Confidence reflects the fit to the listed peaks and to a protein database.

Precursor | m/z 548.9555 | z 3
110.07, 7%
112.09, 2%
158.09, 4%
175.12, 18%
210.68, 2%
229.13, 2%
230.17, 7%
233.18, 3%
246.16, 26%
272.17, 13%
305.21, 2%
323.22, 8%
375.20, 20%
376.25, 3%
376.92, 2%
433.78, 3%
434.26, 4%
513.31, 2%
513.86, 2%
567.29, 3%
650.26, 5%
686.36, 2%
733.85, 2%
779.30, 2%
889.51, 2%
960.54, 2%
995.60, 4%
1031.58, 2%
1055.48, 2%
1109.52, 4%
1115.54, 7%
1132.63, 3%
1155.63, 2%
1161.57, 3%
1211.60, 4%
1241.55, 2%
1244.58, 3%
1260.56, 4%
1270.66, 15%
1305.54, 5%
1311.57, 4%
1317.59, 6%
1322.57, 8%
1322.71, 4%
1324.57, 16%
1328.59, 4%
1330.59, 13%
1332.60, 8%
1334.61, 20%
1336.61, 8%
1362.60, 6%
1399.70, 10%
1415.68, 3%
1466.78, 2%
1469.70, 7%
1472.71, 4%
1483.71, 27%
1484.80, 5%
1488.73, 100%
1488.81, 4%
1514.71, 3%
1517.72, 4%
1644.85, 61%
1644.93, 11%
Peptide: [TMTpro]-EK[TMTpro]EC[Carbamidomethyl]DEAR
Certainty: 99%
Modifications: a TMTpro tag on the N-terminus, a TMTpro tag on K2 and carbamidomethylation on C4
Mass error: +0.8 ppm
Explained intensity: 34%
Bonds covered: 7 of 7
From protein: Protein Niban (FAM129A, A0A9F2R2V3)
Order not fixed by the main ion series: none
Explained peaks:
110.07, 7% [unassigned]
112.09, 2% [imm R-NH3]
158.09, 4% [y1-NH3]
175.12, 18% [y1]
210.68, 2% [unassigned]
229.13, 2% [y2-NH3]
230.17, 7% [unassigned]
233.18, 3% [unassigned]
246.16, 26% [y2]
272.17, 13% [unassigned]
305.21, 2% [intact tag]
323.22, 8% [unassigned]
375.20, 20% [y3]
376.25, 3% [unassigned]
376.92, 2% [unassigned]
433.78, 3% [b2++]
434.26, 4% [b1]
513.31, 2% [unassigned]
513.86, 2% [unassigned]
567.29, 3% [unassigned]
650.26, 5% [y5]
686.36, 2% [unassigned]
733.85, 2% [unassigned]
779.30, 2% [y6]
889.51, 2% [unassigned]
960.54, 2% [unassigned]
995.60, 4% [b3]
1031.58, 2% [unassigned]
1055.48, 2% [unassigned]
1109.52, 4% [unassigned]
1115.54, 7% [unassigned]
1132.63, 3% [unassigned]
1155.63, 2% [b4]
1161.57, 3% [unassigned]
1211.60, 4% [y7]
1241.55, 2% [unassigned]
1244.58, 3% [unassigned]
1260.56, 4% [unassigned]
1270.66, 15% [b5]
1305.54, 5% [unassigned]
1311.57, 4% [unassigned]
1317.59, 6% [unassigned]
1322.57, 8% [unassigned]
1322.71, 4% [unassigned]
1324.57, 16% [unassigned]
1328.59, 4% [unassigned]
1330.59, 13% [unassigned]
1332.60, 8% [unassigned]
1334.61, 20% [unassigned]
1336.61, 8% [unassigned]
1362.60, 6% [unassigned]
1399.70, 10% [b6]
1415.68, 3% [unassigned]
1466.78, 2% [unassigned]
1469.70, 7% [unassigned]
1472.71, 4% [unassigned]
1483.71, 27% [unassigned]
1484.80, 5% [unassigned]
1488.73, 100% [unassigned]
1488.81, 4% [unassigned]
1514.71, 3% [unassigned]
1517.72, 4% [unassigned]
1644.85, 61% [p]
1644.93, 11% [unassigned]

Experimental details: Organism: Python bivittatus. Sample conditions: material: heart ventricle tissue; mixed: pooled feeding timepoints (TMT multiplex). Proteolytic enzyme: trypsin. The instrument in this experiment was Q Exactive HF-X. Fragments with a clear isotope pattern were recalculated as singly charged ions.